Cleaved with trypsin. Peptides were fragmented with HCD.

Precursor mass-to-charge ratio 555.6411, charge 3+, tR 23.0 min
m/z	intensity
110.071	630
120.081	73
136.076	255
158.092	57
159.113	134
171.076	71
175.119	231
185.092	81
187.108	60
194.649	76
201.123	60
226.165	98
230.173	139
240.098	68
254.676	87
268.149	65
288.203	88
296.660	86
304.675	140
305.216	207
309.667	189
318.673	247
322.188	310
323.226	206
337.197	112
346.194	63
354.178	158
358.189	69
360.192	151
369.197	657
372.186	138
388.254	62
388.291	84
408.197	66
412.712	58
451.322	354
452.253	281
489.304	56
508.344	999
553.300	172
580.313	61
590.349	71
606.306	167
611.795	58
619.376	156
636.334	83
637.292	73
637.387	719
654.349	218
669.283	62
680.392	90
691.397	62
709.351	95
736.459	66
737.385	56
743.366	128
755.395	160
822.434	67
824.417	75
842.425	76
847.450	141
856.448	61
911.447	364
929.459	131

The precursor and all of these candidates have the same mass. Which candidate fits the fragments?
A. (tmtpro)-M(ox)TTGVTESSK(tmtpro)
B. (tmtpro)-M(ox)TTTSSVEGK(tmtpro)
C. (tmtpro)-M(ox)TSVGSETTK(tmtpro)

Answer: B, (tmtpro)-M(ox)TTTSSVEGK(tmtpro).

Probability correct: 99%
Identified fragments:
- y(1)++, 226.165
- y(2)++, 254.676
- intact tag, 305.216
- y(1), 451.322
- b(1), 452.253
- b(2)-CH4SO, 489.304
- y(2), 508.344
- b(2), 553.300
- b(3)-CH4SO, 590.349
- y(3)-H2O, 619.376
- b(3)-H2O, 636.334
- y(3), 637.387
- b(3), 654.349
- b(4)-CH4SO, 691.397
- y(4), 736.459
- b(4)-H2O, 737.385
- b(4), 755.395
- b(5)-H2O, 824.417
- b(5), 842.425
- b(6)-H2O, 911.447
- b(6), 929.459